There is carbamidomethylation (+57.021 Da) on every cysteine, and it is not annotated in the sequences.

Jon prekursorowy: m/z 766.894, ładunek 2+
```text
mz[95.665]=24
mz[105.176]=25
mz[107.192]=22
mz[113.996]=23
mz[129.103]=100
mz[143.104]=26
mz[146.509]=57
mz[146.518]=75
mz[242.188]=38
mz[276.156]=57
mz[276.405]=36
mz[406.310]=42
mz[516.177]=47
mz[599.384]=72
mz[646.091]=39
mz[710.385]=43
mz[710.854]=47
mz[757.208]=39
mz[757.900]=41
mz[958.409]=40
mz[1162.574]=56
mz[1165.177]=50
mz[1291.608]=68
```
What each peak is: 129.103 = y(1)-H2O | 242.188 = b(2) | 276.156 = y(2) | 599.384 = y(5) | 757.900 = prec-H2O^2 | 1162.574 = y(9) | 1291.608 = y(10)
Likeliest peptide: LKECCDKPILEK
Probability: 45%
Alternatives: LKECCDKPLLEK, 45%
Precursor neutral mass: 1531.773 Da

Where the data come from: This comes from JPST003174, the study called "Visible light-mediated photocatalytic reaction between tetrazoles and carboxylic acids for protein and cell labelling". The proteins underwent trypsin digestion. Ions fragmented via HCD.